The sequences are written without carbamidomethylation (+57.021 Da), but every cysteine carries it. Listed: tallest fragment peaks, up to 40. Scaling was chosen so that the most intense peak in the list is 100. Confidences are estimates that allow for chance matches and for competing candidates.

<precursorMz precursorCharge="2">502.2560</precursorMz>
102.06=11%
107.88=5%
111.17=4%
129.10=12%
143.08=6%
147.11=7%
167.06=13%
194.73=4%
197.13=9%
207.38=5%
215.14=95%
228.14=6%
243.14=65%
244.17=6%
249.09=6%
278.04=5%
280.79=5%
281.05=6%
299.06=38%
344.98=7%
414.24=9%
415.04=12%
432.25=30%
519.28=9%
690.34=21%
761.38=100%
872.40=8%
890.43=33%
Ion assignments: immonium E at 102.06 | y1-H2O at 129.10 | y1 at 147.11 | a2 at 215.14 | b2 at 243.14 | y4-H2O at 414.24 | y4 at 432.25 | y5 at 519.28 | y7 at 690.34 | y8 at 761.38 | y9 at 890.43
What it could be:
* IEAGNSPTSK	0.99
Monoisotopic mass: 1002.4982 Da; Matched intensity: 73%; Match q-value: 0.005; Precursor neutral mass: 1002.497 Da; Specificity: one end was not made by the enzyme; Order taken from the database: G4-N5, P7-S9

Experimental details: The sample comes from Marchantia polymorpha. Streptavidin or Myc-Trap pulldown, on-bead trypsin digestion, stage-tip desalting; nanoLC C18 (EASY-nLC) coupled to Q Exactive (Plus), DDA Top10/Top15 HCD. The proteins had been digested by trypsin. Acquisition details: instrument Q Exactive, fragmentation HCD.